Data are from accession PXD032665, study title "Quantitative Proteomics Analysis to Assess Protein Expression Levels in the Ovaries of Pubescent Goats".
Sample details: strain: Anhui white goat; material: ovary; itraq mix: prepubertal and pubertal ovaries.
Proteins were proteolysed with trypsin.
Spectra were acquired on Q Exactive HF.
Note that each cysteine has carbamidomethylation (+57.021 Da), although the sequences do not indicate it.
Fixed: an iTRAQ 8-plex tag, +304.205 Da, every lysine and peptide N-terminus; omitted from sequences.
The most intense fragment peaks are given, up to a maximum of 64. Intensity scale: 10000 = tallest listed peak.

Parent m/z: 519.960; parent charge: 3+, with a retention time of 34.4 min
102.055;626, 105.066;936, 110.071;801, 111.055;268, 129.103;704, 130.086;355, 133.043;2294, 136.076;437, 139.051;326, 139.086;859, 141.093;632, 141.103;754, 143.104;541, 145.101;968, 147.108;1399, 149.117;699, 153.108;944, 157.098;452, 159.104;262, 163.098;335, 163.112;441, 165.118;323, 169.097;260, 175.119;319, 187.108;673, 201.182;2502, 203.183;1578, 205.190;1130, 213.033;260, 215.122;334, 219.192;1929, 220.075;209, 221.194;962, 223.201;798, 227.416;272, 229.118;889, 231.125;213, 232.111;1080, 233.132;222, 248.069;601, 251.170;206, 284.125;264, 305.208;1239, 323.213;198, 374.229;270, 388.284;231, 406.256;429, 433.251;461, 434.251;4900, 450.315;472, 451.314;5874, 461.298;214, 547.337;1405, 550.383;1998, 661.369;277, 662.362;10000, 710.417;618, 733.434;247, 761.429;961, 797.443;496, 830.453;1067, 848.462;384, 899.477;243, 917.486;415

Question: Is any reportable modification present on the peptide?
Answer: No, there is none to report.

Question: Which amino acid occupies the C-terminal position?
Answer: Lysine (K).

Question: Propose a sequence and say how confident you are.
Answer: EIDVSCVK
P(correct): 99%

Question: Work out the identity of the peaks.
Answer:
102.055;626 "immonium E", 105.066;936 "unknown", 110.071;801 "unknown", 111.055;268 "unknown", 129.103;704 "unknown", 130.086;355 "unknown", 133.043;2294 "immonium C(cam)", 136.076;437 "unknown", 139.051;326 "unknown", 139.086;859 "unknown", 141.093;632 "unknown", 141.103;754 "unknown", 143.104;541 "unknown", 145.101;968 "unknown", 147.108;1399 "unknown", 149.117;699 "unknown", 153.108;944 "unknown", 157.098;452 "unknown", 159.104;262 "unknown", 163.098;335 "unknown", 163.112;441 "unknown", 165.118;323 "unknown", 169.097;260 "int VS-H2O", 175.119;319 "unknown", 187.108;673 "int VS", 201.182;2502 "unknown", 203.183;1578 "unknown", 205.190;1130 "unknown", 213.033;260 "unknown", 215.122;334 "unknown", 219.192;1929 "unknown", 220.075;209 "int SC-CO", 221.194;962 "unknown", 223.201;798 "unknown", 227.416;272 "unknown", 229.118;889 "int ID", 231.125;213 "unknown", 232.111;1080 "unknown", 233.132;222 "unknown", 248.069;601 "int SC", 251.170;206 "unknown", 284.125;264 "unknown", 305.208;1239 "whole tag", 323.213;198 "unknown", 374.229;270 "unknown", 388.284;231 "unknown", 406.256;429 "a1+", 433.251;461 "unknown", 434.251;4900 "b1+", 450.315;472 "unknown", 451.314;5874 "y1+", 461.298;214 "unknown", 547.337;1405 "b2+", 550.383;1998 "y2+", 661.369;277 "unknown", 662.362;10000 "b3+", 710.417;618 "y3+", 733.434;247 "a4+", 761.429;961 "b4+", 797.443;496 "y4+", 830.453;1067 "b5-H2O+", 848.462;384 "b5+", 899.477;243 "unknown", 917.486;415 "unknown"

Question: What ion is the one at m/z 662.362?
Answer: The signal at m/z 662.362 corresponds to b3+, namely the first 3 residues (EID), charge 1+.

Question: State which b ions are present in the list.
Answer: b1, b2, b3, b4 and b5.

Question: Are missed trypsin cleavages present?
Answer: Count: 0.